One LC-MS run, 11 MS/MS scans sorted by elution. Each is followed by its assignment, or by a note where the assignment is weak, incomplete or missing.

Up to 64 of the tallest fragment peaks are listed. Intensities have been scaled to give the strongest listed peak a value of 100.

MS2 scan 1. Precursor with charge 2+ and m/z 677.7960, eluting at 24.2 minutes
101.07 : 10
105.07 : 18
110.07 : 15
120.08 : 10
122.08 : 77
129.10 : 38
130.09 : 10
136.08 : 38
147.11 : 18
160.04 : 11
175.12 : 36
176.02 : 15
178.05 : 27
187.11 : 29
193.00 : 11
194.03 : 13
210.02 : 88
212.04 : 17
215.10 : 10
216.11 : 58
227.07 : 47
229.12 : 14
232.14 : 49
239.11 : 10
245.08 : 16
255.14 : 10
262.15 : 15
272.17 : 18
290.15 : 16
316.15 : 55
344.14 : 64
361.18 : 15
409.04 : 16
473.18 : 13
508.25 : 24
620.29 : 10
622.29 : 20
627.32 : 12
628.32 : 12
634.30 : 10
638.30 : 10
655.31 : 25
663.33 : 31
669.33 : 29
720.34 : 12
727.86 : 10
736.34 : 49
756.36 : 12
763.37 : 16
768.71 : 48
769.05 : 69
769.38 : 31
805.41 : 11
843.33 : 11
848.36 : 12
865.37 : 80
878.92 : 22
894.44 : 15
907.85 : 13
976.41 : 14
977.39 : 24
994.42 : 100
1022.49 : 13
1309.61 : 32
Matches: {"FMVNQMENEGR": "40%"}
Fragment annotation: b8+ (994.42) | y2+ (232.14) | y1+ (175.12) | y8+ (977.39) | y3+ (361.18) | b8-H2O+ (976.41) | immonium Q (101.07) | b5+ (620.29) | immonium F (120.08)

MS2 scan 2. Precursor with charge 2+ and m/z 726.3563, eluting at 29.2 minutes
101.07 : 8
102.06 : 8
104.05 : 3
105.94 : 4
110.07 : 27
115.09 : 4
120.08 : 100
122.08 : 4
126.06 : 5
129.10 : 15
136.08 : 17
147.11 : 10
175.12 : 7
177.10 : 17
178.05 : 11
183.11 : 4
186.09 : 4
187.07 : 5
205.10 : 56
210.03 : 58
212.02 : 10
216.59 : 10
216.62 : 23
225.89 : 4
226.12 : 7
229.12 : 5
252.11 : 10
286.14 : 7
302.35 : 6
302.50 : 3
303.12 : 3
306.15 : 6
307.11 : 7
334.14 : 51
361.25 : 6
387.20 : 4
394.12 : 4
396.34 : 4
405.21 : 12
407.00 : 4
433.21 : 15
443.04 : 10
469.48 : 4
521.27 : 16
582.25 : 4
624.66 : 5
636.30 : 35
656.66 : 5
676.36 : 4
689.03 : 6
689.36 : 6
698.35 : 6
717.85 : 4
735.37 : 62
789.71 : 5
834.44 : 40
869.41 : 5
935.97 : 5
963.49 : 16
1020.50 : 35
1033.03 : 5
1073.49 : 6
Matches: no confident match

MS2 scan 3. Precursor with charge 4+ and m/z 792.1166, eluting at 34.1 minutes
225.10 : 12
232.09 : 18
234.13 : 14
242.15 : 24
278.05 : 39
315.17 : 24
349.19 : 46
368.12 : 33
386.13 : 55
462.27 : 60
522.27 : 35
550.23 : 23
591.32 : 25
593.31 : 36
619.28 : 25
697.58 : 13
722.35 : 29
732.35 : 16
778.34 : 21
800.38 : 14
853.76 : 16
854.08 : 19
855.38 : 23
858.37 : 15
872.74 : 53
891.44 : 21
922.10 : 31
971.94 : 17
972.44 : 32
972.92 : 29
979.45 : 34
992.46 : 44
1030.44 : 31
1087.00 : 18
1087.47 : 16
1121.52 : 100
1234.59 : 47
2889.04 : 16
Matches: unidentified

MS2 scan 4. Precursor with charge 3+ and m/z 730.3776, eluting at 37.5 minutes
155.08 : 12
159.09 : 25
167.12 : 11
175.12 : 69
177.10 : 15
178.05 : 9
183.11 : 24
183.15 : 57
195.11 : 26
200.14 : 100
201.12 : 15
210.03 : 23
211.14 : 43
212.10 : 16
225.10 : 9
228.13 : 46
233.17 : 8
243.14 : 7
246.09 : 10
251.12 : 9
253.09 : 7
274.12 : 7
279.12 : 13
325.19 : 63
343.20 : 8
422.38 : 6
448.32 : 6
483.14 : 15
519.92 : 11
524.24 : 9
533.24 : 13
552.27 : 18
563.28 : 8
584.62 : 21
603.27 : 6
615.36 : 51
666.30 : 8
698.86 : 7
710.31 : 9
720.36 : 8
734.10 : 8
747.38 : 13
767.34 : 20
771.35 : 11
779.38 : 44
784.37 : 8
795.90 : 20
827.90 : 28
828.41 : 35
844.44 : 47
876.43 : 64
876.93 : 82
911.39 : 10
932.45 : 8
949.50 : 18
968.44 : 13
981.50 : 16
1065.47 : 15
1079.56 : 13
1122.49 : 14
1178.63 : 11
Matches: {"NLPLPPPPPPRGGDLM[Oxidation]AYDR": "90%"}
Fragment annotation: a2+ (200.14) | y16++ iso1 (876.93) | y1+ (175.12) | y16++ (876.43) | b3+ (325.19) | b2+ (228.13) | y14++ (779.38) | y15++ iso1 (828.41) | y15++ (827.90) | y6-NH3+ (767.34) | y15-CH4SO++ (795.90) | y18-CH4SO++ (949.50) | y18++ (981.50) | y14-CH4SO++ (747.38) | y4+ (524.24) | y6+ (784.37)

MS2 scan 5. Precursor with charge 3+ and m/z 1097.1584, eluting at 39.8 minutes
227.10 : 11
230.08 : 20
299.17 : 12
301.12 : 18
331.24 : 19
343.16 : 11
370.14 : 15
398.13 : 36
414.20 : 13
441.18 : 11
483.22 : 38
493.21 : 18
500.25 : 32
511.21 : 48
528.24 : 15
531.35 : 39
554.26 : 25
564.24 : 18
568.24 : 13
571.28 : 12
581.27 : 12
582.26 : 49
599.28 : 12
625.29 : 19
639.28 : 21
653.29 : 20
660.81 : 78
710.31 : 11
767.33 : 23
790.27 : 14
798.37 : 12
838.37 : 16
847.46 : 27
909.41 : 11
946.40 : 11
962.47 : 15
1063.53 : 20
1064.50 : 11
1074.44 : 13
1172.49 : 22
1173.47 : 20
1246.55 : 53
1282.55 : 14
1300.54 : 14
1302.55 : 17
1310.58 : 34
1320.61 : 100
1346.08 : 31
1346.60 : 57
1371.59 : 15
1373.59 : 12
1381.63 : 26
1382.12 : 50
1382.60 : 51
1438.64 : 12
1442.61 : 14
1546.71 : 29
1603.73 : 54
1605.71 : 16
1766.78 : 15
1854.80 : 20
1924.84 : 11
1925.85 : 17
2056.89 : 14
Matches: {"ANDGGLAAGAPAMHMASYGPEPC[Carbamidomethyl]TDNSDSLIAK": "90%"}
Fragment annotation: y12+ (1320.61) | y12++ (660.81) | y15+ (1603.73) | y23++ (1246.55) | b7-NH3+ (582.26) | b6-NH3+ (511.21) | y5+ (531.35) | b5-NH3+ (398.13) | y25++ (1310.58) | a6+ (500.25) | y26++ (1346.08) | y14+ (1546.71) | y8+ (847.46) | y27++ (1381.63) | internal PAMHMA (639.28) | y10+ (1063.53) | internal ND (230.08) | b8-NH3+ (653.29) | y3+ (331.24) | b3+ (301.12) | y18+ iso1 (1925.85) | b6+ (528.24) | y16+ (1766.78) | y9+ (962.47) | internal PAMHM (568.24) | b7+ (599.28) | a7+ (571.28) | b7-H2O+ (581.27) | internal GGLA (299.17) | b10+ (798.37) | y18+ (1924.84) | b9-NH3+ (710.31) | internal PE (227.10) | internal DGGL (343.16)

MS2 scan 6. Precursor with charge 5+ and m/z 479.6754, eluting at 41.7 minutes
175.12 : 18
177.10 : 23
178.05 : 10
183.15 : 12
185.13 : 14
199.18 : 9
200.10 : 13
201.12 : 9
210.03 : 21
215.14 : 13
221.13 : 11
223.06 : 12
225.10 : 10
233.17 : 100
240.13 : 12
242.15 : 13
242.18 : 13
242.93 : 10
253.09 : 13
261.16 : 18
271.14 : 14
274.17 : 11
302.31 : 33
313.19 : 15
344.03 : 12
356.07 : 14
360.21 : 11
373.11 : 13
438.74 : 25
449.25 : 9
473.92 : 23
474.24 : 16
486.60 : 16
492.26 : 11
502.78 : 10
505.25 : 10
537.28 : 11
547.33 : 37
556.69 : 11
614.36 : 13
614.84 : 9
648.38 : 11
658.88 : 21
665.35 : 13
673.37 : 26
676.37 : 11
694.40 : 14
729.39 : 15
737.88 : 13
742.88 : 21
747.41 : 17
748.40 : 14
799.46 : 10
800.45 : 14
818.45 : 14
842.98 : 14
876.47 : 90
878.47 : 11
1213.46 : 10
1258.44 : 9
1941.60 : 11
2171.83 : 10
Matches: {"FLAAVAHSPLAAQLKPMTPFKR": "90%"}
Fragment annotation: a2+ (233.17) | y7+ (876.47) | y4+ (547.33) | y7++ (438.74) | y11++ (658.88) | b2+ (261.16) | y1+ (175.12) | internal AQL (313.19) | internal AAQ (271.14) | y15++ (842.98) | y12++ (694.40) | y10-H2O++ (614.36) | internal AAV (242.15) | y4++ (274.17) | y5+ (648.38) | y14++ (799.46) | y8++ (502.78) | y10-NH3++ (614.84)

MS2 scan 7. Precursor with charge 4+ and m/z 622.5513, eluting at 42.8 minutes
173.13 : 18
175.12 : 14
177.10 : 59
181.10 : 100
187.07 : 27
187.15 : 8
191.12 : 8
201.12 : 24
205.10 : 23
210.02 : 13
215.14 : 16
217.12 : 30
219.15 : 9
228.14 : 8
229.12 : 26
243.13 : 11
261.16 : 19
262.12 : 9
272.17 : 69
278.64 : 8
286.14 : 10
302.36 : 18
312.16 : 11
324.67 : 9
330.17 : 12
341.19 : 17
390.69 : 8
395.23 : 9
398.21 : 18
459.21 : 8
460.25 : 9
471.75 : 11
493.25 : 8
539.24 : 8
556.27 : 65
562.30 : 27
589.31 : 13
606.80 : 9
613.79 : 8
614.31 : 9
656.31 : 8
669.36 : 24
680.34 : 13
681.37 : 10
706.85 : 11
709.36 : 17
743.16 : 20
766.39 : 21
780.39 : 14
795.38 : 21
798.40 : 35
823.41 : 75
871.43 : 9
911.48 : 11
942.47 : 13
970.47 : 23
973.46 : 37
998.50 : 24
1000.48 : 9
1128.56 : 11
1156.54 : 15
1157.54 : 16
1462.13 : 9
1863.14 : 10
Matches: unassigned

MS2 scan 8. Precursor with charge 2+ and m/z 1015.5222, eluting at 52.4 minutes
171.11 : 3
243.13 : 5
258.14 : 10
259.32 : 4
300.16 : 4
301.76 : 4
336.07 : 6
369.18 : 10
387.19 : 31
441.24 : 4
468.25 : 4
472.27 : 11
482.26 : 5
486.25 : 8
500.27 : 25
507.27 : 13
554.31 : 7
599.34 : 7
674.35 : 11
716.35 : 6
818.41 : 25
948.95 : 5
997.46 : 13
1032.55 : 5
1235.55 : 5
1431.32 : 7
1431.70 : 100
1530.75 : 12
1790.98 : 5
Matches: no reliable match

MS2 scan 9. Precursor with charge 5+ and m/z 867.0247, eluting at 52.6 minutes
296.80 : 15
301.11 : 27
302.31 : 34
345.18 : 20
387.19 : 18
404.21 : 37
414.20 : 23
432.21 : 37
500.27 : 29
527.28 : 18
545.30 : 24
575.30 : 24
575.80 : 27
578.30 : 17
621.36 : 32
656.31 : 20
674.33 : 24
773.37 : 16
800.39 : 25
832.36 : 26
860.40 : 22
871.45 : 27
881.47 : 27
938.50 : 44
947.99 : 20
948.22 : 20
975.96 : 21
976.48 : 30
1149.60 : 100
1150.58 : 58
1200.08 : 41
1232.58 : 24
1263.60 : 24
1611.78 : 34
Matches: {"SSSGLLEWESKSDALETLGFLNHYQM[Oxidation]KNPNGPYPYTLK": "60%"}
Fragment annotation: y10+ (1149.60) | y8+ (938.50) | b5+ (432.21) | a5+ (404.21) | y5+ (621.36) | y7+ (881.47) | b4-H2O+ (301.11) | y10++ iso1 (575.80) | y22+++ (871.45) | y10++ (575.30) | b6+ (545.30) | b7+ (674.33) | b5-H2O+ (414.20) | b16++ (860.40) | y16+++ (656.31) | b6-H2O+ (527.28)

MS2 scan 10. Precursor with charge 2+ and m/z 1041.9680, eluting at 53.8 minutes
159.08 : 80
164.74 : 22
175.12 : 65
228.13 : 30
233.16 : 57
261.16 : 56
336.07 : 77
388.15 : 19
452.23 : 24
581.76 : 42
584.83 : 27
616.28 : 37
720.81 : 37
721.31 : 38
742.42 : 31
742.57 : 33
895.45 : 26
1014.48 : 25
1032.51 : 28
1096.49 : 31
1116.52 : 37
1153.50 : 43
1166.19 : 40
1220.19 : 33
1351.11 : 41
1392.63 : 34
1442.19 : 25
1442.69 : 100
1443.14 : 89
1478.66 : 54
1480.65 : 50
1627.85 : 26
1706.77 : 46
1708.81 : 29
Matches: none found

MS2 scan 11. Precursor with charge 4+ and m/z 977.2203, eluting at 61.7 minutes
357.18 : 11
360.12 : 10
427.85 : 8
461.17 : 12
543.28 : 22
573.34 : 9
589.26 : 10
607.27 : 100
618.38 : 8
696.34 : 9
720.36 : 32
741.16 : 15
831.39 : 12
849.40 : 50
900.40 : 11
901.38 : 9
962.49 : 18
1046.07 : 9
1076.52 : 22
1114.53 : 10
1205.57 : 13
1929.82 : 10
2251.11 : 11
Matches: {"VFVGGLSPDTSEEQIKEYFGAFGEIENIELPM[Oxidation]DTK": "60%"}
Fragment annotation: y5+ (607.27) | y7+ (849.40) | y6+ (720.36) | y5-CH4SO+ (543.28) | y9+ (1076.52) | y8+ (962.49) | y10+ (1205.57) | y7-H2O+ (831.39) | internal PM[Oxidation]DT (461.17) | internal IEN (357.18) | internal PM[Oxidation]D (360.12) | y5-H2O+ (589.26) | b6+ (573.34)

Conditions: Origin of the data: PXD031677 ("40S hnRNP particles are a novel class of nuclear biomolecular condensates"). Sample: Homo sapiens. Gradient fraction 9 was acetone/TCA precipitated and digested with LysC/trypsin, then run on nanoLC-Q Exactive HF (90 min C18, DDA, 3 injections). FLAG IP eluates were in-gel digested and run on a Q Exactive. Digestion protease: trypsin.